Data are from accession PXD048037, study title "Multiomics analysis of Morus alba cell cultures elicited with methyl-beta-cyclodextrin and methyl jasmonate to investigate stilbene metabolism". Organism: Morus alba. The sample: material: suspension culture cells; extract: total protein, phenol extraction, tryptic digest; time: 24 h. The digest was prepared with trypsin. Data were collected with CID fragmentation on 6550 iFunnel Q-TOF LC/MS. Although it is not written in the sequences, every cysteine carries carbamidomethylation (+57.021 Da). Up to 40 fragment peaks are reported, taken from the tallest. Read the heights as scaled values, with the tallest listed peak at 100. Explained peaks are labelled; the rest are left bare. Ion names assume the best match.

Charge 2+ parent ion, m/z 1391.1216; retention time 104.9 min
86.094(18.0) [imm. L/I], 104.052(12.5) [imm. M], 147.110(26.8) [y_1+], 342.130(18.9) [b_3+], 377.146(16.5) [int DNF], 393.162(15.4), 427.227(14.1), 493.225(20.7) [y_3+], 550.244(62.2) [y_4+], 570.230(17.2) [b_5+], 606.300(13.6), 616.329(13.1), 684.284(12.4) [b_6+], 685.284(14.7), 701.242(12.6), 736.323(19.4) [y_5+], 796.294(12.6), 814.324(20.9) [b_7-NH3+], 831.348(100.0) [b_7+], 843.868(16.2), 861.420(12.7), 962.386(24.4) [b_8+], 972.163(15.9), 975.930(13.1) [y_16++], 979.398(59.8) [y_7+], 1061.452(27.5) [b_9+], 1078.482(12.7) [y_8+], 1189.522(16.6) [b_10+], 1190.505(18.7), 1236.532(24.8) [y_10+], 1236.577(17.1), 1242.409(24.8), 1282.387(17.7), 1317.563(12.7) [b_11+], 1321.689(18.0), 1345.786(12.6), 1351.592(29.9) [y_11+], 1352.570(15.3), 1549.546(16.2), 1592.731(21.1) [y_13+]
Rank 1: [Gln->pyro-Glu]-QTEIDNFMVQQLDGTVNEWGWCK
Posterior probability: 0.99
Explained intensity: 68%
Source protein: phosphopyruvate hydratase (L484_003561, W9RDF9)
Precursor neutral mass: 2780.229 Da
Order not shown by the fragments: Q1-E3, I4-D5, G14-T15, N17-E18, W21-C22